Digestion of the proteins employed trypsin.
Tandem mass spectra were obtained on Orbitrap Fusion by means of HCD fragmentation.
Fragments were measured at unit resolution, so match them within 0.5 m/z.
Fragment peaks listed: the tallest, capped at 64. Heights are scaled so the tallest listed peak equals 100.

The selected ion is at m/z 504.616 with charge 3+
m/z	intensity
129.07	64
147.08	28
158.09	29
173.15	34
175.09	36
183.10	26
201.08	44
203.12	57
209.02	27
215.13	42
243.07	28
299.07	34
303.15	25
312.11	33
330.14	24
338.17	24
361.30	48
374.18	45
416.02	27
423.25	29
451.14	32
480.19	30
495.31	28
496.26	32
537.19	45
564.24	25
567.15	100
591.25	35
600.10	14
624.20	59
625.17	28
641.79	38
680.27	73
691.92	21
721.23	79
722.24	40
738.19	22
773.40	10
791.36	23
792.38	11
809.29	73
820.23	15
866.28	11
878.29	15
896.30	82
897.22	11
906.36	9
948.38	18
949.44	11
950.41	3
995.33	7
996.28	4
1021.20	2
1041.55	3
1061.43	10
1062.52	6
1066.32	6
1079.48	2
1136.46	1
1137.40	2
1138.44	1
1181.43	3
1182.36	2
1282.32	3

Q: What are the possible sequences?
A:
  LEAHIKVPSYAAGR, probability 99%

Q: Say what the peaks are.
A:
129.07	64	?
147.08	28	?
158.09	29	y1-NH3 or b3++
173.15	34	?
175.09	36	y1
183.10	26	?
201.08	44	?
203.12	57	?
209.02	27	?
215.13	42	a2
243.07	28	b2
299.07	34	?
303.15	25	y3
312.11	33	?
330.14	24	?
338.17	24	?
361.30	48	y7++
374.18	45	y4
416.02	27	?
423.25	29	?
451.14	32	b4
480.19	30	?
495.31	28	?
496.26	32	?
537.19	45	y5
564.24	25	b5
567.15	100	?
591.25	35	?
600.10	14	y11++
624.20	59	y6
625.17	28	y6 iso1
641.79	38	?
680.27	73	?
691.92	21	?
721.23	79	y7
722.24	40	y7 iso1
738.19	22	?
773.40	10	b7-H2O
791.36	23	b7
792.38	11	b7 iso1
809.29	73	?
820.23	15	y8
866.28	11	?
878.29	15	?
896.30	82	?
897.22	11	?
906.36	9	?
948.38	18	y9
949.44	11	y9 iso1
950.41	3	?
995.33	7	?
996.28	4	?
1021.20	2	?
1041.55	3	?
1061.43	10	y10
1062.52	6	y10 iso1
1066.32	6	?
1079.48	2	?
1136.46	1	?
1137.40	2	?
1138.44	1	?
1181.43	3	?
1182.36	2	?
1282.32	3	?

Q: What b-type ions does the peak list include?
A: b2, b4, b5 and b7.

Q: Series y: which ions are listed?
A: y1, y3, y4, y5, y6, y7, y8, y9, y10 and y11.